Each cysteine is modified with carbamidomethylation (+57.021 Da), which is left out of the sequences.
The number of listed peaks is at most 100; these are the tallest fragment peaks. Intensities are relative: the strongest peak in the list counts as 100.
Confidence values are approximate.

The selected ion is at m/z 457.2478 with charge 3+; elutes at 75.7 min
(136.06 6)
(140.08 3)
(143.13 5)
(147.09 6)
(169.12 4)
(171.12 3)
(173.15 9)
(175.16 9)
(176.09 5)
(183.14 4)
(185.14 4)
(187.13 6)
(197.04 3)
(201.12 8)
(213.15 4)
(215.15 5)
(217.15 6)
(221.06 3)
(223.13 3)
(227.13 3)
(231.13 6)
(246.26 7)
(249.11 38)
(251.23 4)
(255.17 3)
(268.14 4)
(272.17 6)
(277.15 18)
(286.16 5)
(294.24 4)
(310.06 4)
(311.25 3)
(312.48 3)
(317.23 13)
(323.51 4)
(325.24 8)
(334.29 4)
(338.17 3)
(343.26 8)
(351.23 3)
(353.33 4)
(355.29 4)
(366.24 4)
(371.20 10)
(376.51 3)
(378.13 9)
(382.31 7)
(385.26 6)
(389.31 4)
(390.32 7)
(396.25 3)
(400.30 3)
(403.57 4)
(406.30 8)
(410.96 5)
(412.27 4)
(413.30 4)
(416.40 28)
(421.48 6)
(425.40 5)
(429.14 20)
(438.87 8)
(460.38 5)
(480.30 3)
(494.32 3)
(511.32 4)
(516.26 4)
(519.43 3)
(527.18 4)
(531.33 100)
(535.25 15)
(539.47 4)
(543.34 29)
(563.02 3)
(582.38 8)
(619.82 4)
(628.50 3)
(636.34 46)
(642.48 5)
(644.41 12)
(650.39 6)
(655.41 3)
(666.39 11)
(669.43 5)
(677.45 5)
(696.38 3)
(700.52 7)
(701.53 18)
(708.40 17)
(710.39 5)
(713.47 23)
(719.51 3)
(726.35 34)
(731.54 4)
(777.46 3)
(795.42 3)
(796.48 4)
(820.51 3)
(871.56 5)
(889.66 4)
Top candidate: MIHEASGIDVAVK
Chance of being right: 99%
Modifications: none | Error: +10.5 ppm | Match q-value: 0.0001 | Neutral mass: 1368.722 Da | Order not fixed by the main ion series: M1-H3
Assignments: 147.09 = y1, 217.15 = a2, 246.26 = y2, 317.23 = y3, 382.31 = b3, 416.40 = y4, 511.32 = b4, 531.33 = y5, 582.38 = b5, 644.41 = y6, 669.43 = b6, 701.53 = y7, 708.40 = b7-H2O, 726.35 = b7

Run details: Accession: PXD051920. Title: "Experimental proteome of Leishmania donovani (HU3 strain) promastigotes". Origin (species): Leishmania donovani. Experimental condition: strain: HU3; material: promastigote cells; time: mid-logarithmic growth phase; medium: RPMI with 10% fetal bovine serum and hemin. Digestion of the proteins employed trypsin. The mass spectrometer used for acquisition was LTQ Orbitrap Velos. Expect fragment mass errors of up to 0.5 m/z.